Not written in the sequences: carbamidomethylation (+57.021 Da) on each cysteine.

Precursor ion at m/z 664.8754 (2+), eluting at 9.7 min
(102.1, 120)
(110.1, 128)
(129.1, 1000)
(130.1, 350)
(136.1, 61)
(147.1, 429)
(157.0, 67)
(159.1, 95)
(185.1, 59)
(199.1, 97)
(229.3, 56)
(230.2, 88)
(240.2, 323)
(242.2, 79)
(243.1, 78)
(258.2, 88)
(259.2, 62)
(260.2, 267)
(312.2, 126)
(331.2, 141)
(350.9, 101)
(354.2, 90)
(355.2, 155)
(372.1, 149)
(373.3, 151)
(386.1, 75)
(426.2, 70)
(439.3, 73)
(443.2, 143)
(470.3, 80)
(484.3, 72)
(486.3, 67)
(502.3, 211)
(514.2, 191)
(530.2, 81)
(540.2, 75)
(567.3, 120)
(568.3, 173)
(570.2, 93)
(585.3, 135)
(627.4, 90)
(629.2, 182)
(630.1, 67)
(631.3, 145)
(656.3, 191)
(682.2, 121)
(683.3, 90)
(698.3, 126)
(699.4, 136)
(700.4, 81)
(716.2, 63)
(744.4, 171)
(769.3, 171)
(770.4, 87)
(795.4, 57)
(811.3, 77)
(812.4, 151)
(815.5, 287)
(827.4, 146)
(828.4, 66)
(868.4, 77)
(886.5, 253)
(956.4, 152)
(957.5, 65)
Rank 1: KENAAALEELLK
Confidence in the match: secure
Modifications: none | Error: +1.1 ppm | Bond coverage: 10 of 11 | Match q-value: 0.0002 | Residues whose order the peaks leave open: K1-E2
Matched peaks: 129.1 (y1-H2O); 147.1 (y1); 230.2 (a2); 240.2 (b2-H2O); 242.2 (y2-H2O); 258.2 (b2); 260.2 (y2); 354.2 (b3-H2O); 355.2 (y3-H2O or b3-NH3); 372.1 (b3); 373.3 (y3); 426.2 (b4-NH3); 443.2 (b4); 484.3 (y4-H2O); 486.3 (a5); 502.3 (y4); 514.2 (b5); 567.3 (b6-H2O); 568.3 (b6-NH3); 585.3 (b6); 631.3 (y5); 698.3 (b7); 744.4 (y6); 815.5 (y7); 827.4 (b8); 828.4 (b8 13C); 868.4 (y8-H2O); 886.5 (y8); 956.4 (b9)

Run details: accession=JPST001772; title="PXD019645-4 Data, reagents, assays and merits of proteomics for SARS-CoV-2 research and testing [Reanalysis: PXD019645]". The sample was digested using trypsin. The instrument in this experiment was Orbitrap Fusion Lumos. MS2 resolution: low (0.5 m/z tolerance).